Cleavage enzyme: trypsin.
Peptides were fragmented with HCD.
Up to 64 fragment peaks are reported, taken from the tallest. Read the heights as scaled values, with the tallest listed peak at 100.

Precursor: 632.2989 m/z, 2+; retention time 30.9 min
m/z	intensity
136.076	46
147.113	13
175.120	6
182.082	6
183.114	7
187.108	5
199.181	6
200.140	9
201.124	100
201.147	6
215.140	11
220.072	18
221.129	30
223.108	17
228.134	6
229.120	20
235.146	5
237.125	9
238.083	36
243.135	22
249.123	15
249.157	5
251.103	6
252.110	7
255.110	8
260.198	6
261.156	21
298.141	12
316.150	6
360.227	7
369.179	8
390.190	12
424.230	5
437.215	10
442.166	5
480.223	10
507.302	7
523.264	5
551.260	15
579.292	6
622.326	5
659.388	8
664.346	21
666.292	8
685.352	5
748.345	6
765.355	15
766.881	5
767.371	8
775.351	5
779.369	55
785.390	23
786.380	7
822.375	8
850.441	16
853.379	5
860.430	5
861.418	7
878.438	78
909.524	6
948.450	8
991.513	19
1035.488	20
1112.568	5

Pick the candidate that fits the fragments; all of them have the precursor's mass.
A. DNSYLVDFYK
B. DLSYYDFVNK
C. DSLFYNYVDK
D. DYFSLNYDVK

DLSYYDFVNK, choice B. Matches among the b and y ions: 1 for A, 10 for B, 3 for C and 1 for D.

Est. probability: 0.99
Peaks accounted for:
m/z 136.076: imm(Y)
m/z 147.113: y1
m/z 201.124: a2
m/z 229.120: b2
m/z 261.156: y2
m/z 298.141: b3-18
m/z 316.150: b3
m/z 360.227: y3
m/z 442.166: int. YYD
m/z 507.302: y4
m/z 622.326: y5
m/z 767.371: y6-18
m/z 785.390: y6
m/z 948.450: y7
m/z 1035.488: y8